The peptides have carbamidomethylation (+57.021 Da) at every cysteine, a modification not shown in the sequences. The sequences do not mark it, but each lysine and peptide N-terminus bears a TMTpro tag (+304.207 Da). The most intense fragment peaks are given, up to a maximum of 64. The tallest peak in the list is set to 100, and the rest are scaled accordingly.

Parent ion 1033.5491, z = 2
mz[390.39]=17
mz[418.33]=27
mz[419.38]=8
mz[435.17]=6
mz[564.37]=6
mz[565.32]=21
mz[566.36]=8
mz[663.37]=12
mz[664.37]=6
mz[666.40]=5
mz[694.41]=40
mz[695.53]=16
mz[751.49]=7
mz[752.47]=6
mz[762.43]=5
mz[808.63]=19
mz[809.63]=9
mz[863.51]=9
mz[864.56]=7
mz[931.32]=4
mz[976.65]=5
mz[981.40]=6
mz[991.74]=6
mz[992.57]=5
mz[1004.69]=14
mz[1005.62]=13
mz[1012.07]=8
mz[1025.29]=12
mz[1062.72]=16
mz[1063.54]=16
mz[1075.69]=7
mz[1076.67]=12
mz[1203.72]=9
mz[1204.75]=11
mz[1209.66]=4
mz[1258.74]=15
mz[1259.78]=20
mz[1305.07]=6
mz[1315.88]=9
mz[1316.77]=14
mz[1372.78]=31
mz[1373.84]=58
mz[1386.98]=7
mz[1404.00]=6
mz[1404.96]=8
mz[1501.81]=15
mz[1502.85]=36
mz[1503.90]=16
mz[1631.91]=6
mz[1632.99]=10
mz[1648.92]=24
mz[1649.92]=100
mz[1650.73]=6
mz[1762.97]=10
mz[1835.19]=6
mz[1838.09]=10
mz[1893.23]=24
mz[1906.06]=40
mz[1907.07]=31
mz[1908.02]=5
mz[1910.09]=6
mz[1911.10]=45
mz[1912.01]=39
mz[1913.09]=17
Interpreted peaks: [(435.17, "y(3) +MER"), (564.37, "y(4) +E"), (663.37, "y(5) +V"), (762.43, "y(6) +V"), (863.51, "y(7) +T"), (991.74, "y(8) +Q"), (1062.72, "y(9) +A"), (1258.74, "y(11) +PV"), (1315.88, "y(12) +G"), (1372.78, "y(13) +G"), (1501.81, "y(14) +E"), (1648.92, "y(15) +F"), (418.33, "b(1) +I"), (565.32, "b(2) +F"), (694.41, "b(3) +E"), (751.49, "b(4) +G"), (808.63, "b(5) +G"), (1004.69, "b(7) +PV"), (1075.69, "b(8) +A"), (1203.72, "b(9) +Q"), (1404.00, "b(11) +TV"), (1502.85, "b(12) +V"), (1762.97, "b(14) +EM"), (1386.98, "b(11)-NH3"), (390.39, "a(1)"), (666.40, "a(3)"), (976.65, "a(7)"), (419.38, "b(1) iso1"), (566.36, "b(2) iso1"), (664.37, "y(5) iso1"), (695.53, "b(3) iso1"), (809.63, "b(5) iso1"), (864.56, "y(7) iso1"), (1503.90, "b(12) iso1")]
Ranked matches: {"IFEGGPVAQTVVEMER": "99%"}
Modified residues: only the fixed ones
Formula: C85[13C]7H149N21[15N]2O28S
Cleavages seen: 13 of 15
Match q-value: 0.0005
Measured neutral mass: 2065.084 Da
Order not fixed by the main ion series: P6-V7, E15-R16

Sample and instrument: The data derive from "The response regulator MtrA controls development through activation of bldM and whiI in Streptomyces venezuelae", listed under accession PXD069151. This sample is of Streptomyces venezuelae origin. Recorded for this sample: strain: NRRL B-65442; material: mycelium from agar colonies; time: 5 days; mixed channels: wild type and mtrA deletion, each on MYM agar and R2YE agar; genome: NZ_CP018074.1. The sample was digested using trypsin. The mass spectrometer used was Orbitrap Eclipse, with CID as the fragmentation method. Fragments were measured at unit resolution, so match them within 0.5 m/z.